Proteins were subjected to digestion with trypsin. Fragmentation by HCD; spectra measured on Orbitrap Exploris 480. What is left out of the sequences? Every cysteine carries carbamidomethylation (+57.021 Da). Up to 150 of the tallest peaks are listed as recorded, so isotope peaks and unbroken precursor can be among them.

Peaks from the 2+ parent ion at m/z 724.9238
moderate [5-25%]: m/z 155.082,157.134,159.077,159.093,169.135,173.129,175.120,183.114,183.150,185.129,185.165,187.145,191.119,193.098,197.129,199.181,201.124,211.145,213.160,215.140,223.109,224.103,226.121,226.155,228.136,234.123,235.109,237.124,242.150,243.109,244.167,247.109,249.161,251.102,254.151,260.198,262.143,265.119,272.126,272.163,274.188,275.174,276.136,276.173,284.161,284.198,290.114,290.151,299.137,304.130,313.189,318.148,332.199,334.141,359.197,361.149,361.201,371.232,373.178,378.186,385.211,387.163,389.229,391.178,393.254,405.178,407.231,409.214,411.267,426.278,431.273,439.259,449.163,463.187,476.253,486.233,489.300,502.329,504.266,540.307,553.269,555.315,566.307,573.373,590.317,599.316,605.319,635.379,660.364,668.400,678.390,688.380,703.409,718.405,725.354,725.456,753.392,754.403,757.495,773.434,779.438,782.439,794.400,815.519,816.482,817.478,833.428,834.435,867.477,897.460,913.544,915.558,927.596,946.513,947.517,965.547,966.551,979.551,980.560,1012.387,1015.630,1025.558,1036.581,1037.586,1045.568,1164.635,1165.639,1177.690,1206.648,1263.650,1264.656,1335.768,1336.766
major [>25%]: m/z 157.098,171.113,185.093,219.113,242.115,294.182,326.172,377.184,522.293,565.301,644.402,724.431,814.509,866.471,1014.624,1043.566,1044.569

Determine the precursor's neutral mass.
Subtract 1.00728 from the m/z and multiply the result by 2: 1447.833 Da.

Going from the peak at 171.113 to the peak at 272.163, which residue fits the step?
That is a gap of 101.050, so it matches threonine (T) (residue mass 101.048).

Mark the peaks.
814.509 -> y8, 1014.624 -> y10, 171.113 -> b2, 644.402 -> y6, 272.163 -> b3, 927.596 -> y9, 254.151 -> b3-H2O, 260.198 -> y2, 1177.690 -> y11, 1015.630 -> y10+i, 1335.768 -> y13, 371.232 -> y3-H2O, 815.519 -> y8+i, 573.373 -> y5, 502.329 -> y4, 757.495 -> y7, 244.167 -> a3, 1336.766 -> y13+i

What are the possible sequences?
* IGTYSLGIAALELK: 0.99

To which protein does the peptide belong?
Translation initiation factor eIF2B subunit alpha (733081, Q0ZB82), residues 211 to 224.

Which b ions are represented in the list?
b2 and b3.

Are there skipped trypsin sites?
None present.